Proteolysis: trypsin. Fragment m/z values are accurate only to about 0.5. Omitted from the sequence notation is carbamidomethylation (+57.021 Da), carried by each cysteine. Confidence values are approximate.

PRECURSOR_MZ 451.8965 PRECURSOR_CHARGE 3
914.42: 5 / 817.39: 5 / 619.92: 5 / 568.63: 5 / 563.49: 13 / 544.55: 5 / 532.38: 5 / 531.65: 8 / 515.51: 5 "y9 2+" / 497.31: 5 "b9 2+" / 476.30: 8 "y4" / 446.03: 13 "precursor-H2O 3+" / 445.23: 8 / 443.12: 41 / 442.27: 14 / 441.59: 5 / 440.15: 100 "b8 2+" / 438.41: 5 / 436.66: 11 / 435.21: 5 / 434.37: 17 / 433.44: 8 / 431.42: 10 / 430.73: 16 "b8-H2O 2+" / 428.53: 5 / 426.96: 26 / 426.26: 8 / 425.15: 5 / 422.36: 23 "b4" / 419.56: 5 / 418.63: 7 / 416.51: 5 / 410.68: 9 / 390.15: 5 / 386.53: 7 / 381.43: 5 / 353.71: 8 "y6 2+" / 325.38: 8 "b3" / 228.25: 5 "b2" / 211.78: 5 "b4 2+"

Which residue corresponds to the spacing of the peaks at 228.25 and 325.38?
Measured gap 97.13 versus residue mass 97.05: a match to proline (P).

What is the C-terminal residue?
R = arginine.

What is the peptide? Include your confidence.
  RAPPPETEDSVR, probability 0.99